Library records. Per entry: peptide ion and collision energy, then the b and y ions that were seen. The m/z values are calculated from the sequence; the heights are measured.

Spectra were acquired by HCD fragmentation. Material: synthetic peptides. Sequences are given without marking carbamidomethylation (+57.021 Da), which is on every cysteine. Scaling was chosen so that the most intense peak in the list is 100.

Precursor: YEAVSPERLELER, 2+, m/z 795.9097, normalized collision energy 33
- 175.119 <78> y1
- 293.113 <56> b2
- 304.162 <4> y2
- 364.150 <64> b3
- 408.240 <17> y6++
- 417.246 <25> y3
- 463.219 <7> b4
- 521.288 <11> y8++
- 546.288 <3> y4
- 550.251 <4> b5
- 564.804 <9> y9++
- 614.338 <6> y10++
- 649.857 <100> y11++
- 659.372 <9> y5
- 714.378 <5> y12++
- 776.346 <1> b7
- 815.473 <6> y6
- 932.447 <4> b8
- 1041.569 <3> y8
- 1045.531 <2> b9
- 1128.601 <4> y9
- 1174.574 <16> b10
- 1287.658 <4> b11
- 1416.701 <27> b12

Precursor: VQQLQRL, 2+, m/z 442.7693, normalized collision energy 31
- 228.134 <25> b2
- 288.203 <10> y2
- 416.262 <22> y3
- 529.346 <27> y4
- 657.404 <100> y5
- 785.463 <15> y6

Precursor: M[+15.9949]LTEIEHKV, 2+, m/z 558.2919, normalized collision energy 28
- 118.086 <2> y1
- 246.181 <17> y2
- 261.127 <45> b2
- 362.174 <11> b3
- 383.240 <23> y3
- 428.232 <11> y7++
- 484.774 <2> y8++
- 491.217 <8> b4
- 499.752 <12> b8++
- 512.283 <19> y4
- 604.301 <4> b5
- 625.367 <20> y5
- 733.344 <4> b6
- 754.409 <29> y6
- 855.457 <100> y7
- 870.403 <6> b7
- 968.541 <13> y8

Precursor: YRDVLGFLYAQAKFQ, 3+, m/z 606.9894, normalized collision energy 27
- 147.076 <30> y1
- 294.145 <17> y2
- 311.171 <12> y5++
- 346.690 <9> y6++
- 422.240 <24> y3
- 426.224 <21> b7++
- 428.222 <19> y7++
- 482.766 <12> b8++
- 484.764 <3> y8++
- 493.277 <46> y4
- 534.267 <4> b4
- 564.298 <7> b9++
- 599.816 <5> b10++
- 621.336 <54> y5
- 647.351 <10> b5
- 692.373 <73> y6
- 699.364 <3> b12++
- 704.373 <29> b6
- 836.946 <14> b14++
- 851.441 <100> b7
- 855.436 <58> y7
- 964.525 <96> b8
- 968.520 <7> y8
- 1127.588 <20> b9
- 1198.625 <6> b10
- 1397.721 <4> b12

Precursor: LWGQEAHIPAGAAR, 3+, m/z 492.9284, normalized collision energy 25
- 271.656 <9> y6++
- 300.171 <14> b2
- 374.215 <2> y4
- 396.727 <2> y8++
- 411.698 <7> b7++
- 432.246 <2> y9++
- 445.252 <2> y5
- 468.240 <3> b8++
- 496.767 <2> y10++
- 542.305 <41> y6
- 560.797 <2> y11++
- 580.796 <2> b11++
- 589.307 <100> y12++
- 655.389 <5> y7
- 682.347 <34> y13++
- 792.448 <4> y8
- 822.389 <7> b7
- 863.485 <2> y9
- 935.473 <2> b8

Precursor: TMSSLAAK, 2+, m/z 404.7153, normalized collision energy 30
- 147.113 <29> y1
- 218.150 <23> y2
- 233.095 <13> b2
- 289.187 <20> y3
- 320.127 <2> b3
- 402.271 <5> y4
- 489.303 <12> y5
- 576.335 <100> y6
- 662.318 <7> b7
- 707.376 <15> y7

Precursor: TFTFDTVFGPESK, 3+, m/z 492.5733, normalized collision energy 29
- 147.113 <23> y1
- 230.624 <19> y4++
- 234.145 <6> y2
- 249.123 <26> b2
- 259.134 <6> y5++
- 332.669 <23> y6++
- 350.171 <10> b3
- 460.240 <39> y4
- 517.262 <58> y5
- 612.266 <13> b5
- 664.330 <100> y6
- 713.314 <19> b6
- 763.398 <6> y7
- 812.383 <6> b7
- 979.473 <6> y9

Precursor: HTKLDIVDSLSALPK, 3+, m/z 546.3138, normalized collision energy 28
- 147.113 <5> y1
- 239.114 <5> b2
- 244.166 <62> y2
- 298.164 <18> b5++
- 354.706 <25> b6++
- 357.250 <8> y3
- 404.240 <20> b7++
- 428.287 <6> y4
- 461.753 <23> b8++
- 480.293 <4> b4
- 505.269 <10> b9++
- 515.319 <36> y5
- 561.811 <5> b10++
- 595.320 <21> b5
- 605.327 <5> b11++
- 628.403 <17> y6
- 640.846 <5> b12++
- 697.388 <4> b13++
- 699.914 <1> y13++
- 708.404 <20> b6
- 715.435 <36> y7
- 750.438 <6> y14++
- 807.472 <6> b7
- 830.462 <100> y8
- 922.499 <2> b8
- 929.530 <22> y9
- 1009.531 <3> b9
- 1042.614 <1> y10